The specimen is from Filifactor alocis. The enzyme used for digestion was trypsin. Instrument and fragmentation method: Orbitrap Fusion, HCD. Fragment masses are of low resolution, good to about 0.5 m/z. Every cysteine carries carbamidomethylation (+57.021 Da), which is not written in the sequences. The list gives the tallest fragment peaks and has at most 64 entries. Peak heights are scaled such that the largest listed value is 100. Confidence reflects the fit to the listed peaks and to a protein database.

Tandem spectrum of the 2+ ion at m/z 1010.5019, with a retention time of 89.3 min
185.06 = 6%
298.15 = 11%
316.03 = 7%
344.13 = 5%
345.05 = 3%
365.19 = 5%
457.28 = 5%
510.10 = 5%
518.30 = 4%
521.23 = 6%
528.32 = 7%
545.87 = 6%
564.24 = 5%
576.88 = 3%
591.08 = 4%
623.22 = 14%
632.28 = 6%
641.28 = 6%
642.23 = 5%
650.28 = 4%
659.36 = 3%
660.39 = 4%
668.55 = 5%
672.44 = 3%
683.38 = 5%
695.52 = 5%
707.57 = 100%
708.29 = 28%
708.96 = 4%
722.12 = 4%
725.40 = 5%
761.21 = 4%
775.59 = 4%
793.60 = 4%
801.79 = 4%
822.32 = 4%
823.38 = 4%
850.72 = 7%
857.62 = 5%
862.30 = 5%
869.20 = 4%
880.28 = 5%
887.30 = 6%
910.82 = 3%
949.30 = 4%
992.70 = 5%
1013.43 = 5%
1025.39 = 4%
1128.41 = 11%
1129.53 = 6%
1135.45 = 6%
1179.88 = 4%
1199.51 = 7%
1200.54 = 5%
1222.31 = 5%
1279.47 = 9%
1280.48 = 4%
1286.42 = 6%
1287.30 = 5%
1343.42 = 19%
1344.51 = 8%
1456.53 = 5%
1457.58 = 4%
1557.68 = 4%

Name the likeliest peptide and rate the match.
TTIFTLGSADYTVEGVAM[Oxidation]K
Reliability: 99%

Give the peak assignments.
365.19 -> y3 | 521.23 -> y5 | 650.28 -> y6 | 1013.43 -> y9 | 1128.41 -> y10 | 1199.51 -> y11 | 1286.42 -> y12 | 1343.42 -> y13 | 672.44 -> y13++ | 1456.53 -> y14 | 1557.68 -> y15 | 316.03 -> b3 | 564.24 -> b5 | 632.28 -> y6-H2O | 185.06 -> b2-H2O | 298.15 -> b3-H2O | 659.36 -> b6-H2O | 1129.53 -> y10 isotope | 1200.54 -> y11 isotope | 1287.30 -> y12 isotope | 1344.51 -> y13 isotope | 1457.58 -> y14 isotope

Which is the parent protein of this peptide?
Copper amine oxidase domain protein (HMPREF0389_01225, D6GSY8), residues 582 to 600.

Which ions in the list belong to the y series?
y3, y5, y6, y9, y10, y11, y12, y13, y14 and y15.